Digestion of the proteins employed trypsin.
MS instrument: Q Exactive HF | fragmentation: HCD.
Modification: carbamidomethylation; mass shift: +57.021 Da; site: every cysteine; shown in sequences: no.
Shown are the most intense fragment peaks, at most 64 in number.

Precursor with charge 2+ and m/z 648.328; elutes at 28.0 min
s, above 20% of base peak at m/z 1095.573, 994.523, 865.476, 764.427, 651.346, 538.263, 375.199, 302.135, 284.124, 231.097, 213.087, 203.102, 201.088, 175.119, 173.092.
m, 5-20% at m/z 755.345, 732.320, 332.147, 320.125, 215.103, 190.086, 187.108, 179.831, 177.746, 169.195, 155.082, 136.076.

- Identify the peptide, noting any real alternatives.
  1) AETETLIYAER	99%

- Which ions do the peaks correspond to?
  136.076 → Imm-Y
173.092 → a2
175.119 → y1
201.088 → b2
203.102 → internal ET-CO
213.087 → internal ET-H2O
231.097 → internal ET
284.124 → b3-H2O
302.135 → b3
332.147 → internal TET
375.199 → y3
538.263 → y4
651.346 → y5
764.427 → y6
865.476 → y7
994.523 → y8
1095.573 → y9